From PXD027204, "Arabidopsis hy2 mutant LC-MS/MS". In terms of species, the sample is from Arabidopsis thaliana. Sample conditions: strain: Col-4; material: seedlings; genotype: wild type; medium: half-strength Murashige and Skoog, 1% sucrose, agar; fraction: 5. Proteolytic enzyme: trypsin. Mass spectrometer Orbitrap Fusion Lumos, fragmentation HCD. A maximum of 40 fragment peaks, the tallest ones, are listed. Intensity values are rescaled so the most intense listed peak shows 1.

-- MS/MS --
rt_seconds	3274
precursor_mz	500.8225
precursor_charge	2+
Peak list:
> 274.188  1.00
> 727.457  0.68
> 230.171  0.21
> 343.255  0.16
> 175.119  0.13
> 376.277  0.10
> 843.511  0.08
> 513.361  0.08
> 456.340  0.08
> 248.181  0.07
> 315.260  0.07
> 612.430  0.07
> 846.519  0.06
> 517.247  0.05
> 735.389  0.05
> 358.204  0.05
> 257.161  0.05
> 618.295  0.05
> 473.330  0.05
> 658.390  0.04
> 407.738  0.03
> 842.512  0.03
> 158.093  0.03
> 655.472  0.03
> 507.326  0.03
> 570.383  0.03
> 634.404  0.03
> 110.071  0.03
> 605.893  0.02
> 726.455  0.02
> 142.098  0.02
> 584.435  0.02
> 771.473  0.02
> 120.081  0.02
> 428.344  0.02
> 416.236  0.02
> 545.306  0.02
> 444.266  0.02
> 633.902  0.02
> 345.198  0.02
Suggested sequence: [TMT6plex]-LIGVDVR
Assignment confidence: 0.98
PTMs: a TMT 6/10/11-plex tag on the N-terminus
Calculated monoisotopic mass: 999.6280 Da
Share of listed intensity explained: 74%
Bond coverage: 6 of 6
Residues whose order the peaks leave open: none
Labelled peaks:
mz,ion
175.12,y1
274.19,y2
545.31,y5
658.39,y6
343.26,b1
456.34,b2
513.36,b3
612.43,b4
727.46,b5
158.09,y1-NH3
257.16,y2-NH3
315.26,a1
428.34,a2
584.44,a4
230.17,whole tag